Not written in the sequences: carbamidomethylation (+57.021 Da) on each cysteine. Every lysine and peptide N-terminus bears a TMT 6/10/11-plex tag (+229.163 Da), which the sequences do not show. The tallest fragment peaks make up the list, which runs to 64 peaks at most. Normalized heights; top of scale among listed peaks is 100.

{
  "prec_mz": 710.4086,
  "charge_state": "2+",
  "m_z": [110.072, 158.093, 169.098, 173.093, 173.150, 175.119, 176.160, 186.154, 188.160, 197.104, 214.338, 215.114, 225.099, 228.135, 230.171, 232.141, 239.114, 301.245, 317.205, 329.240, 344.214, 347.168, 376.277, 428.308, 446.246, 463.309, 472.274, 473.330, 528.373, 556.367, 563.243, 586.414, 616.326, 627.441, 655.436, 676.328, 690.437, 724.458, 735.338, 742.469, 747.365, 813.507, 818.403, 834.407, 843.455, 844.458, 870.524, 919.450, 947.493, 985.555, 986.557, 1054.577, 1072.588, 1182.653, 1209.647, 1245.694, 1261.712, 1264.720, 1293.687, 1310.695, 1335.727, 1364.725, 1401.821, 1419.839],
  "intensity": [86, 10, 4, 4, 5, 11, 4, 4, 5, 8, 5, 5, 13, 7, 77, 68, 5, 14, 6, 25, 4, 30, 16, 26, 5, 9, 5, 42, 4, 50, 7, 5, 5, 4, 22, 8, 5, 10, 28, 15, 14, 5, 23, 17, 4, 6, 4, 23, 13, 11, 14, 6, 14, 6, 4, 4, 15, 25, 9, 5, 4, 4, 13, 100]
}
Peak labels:
376.277  y1
473.330  y2
586.414  y3
317.205  b1
446.246  b2
735.338  b5
834.407  b6
947.493  b7
230.171  tag ion
Peptide: SESSDVLPK, 0.85; alternatively another sequence or form, 0.15
Modified residues: only the fixed ones | Chemical formula: C56[13C]8H108N12[15N]2O21 | Calculated mass: 1418.8023 Da | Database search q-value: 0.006 | Measured neutral mass: 1418.803 Da | Order taken from the database: S3-D5

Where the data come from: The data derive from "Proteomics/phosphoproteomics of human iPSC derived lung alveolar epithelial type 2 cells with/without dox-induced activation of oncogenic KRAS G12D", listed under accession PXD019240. The sample under study is from Homo sapiens. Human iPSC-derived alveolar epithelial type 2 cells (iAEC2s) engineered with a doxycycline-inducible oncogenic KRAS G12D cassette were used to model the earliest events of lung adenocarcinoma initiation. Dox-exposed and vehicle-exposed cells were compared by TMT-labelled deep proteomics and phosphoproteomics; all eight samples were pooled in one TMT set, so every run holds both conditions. The sample: strain: iPSC line with NKX2-1 GFP and SFTPC tdTomato reporters; material: iPSC-derived alveolar epithelial type 2 cells; genotype: doxycycline-inducible KRAS G12D in AAVS1; extract: whole proteome; tmt mix: doxycycline vs vehicle. The enzyme used for digestion was trypsin. Run on Q Exactive HF-X. Multiply charged fragments may be listed at their singly charged m/z, since the data were charge-deconvoluted.